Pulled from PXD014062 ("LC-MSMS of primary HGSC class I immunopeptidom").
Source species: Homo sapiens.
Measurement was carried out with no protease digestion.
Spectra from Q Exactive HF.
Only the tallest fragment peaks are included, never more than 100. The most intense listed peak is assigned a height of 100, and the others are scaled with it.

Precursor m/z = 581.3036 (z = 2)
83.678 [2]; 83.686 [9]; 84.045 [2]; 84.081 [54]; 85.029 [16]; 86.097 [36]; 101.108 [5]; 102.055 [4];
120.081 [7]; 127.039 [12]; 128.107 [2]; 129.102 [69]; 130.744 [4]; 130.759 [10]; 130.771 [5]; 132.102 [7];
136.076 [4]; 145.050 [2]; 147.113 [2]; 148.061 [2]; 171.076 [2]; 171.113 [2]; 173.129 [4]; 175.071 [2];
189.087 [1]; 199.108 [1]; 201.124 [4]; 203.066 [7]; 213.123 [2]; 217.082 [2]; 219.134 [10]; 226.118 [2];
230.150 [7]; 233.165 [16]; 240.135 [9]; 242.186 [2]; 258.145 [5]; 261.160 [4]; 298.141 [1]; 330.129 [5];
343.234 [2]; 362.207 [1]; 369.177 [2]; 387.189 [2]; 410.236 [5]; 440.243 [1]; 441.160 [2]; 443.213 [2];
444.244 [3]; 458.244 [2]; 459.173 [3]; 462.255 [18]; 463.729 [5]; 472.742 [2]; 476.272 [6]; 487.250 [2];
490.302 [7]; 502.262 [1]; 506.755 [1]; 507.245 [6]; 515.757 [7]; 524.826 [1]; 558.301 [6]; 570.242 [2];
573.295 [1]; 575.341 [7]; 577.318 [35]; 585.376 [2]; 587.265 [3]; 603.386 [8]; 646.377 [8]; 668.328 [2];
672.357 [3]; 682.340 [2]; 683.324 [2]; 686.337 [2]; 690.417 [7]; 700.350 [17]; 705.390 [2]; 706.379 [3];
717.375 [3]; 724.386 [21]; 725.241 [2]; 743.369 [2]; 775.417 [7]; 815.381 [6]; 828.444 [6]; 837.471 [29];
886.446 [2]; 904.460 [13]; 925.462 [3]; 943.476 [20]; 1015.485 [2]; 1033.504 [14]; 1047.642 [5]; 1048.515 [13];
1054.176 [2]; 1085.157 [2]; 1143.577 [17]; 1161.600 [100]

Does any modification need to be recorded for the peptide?
Modifications to report: none.

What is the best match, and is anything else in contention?
* KEEEALKDSL | 0.99

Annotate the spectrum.
1161.600: prec
84.081: immonium K-NH3
86.097: immonium L/I
943.476: b8
462.255: y4
700.350: b6
1033.504: y9
904.460: y8
219.134: y2
240.135: b2-H2O
646.377: y6
132.102: y1
230.150: a2
515.757: b9++
575.341: y5
775.417: y7
828.444: b7
507.245: b9-NH3++
463.729: b8-NH3++
101.108: a1
330.129: EEA internal
258.145: b2
102.055: immonium E
201.124: y2-H2O
925.462: b8-H2O
672.357: a6
587.265: b5
444.244: y4-H2O
459.173: EEEA internal
886.446: y8-H2O
682.340: b6-H2O
570.242: b5-NH3
1015.485: y9-H2O
84.045: immonium E-H2O
683.324: b6-NH3
387.189: b3
369.177: b3-H2O
443.213: EEAL internal
506.755: b9-H2O++

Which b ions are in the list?
b2, b3, b5, b6, b7, b8 and b9.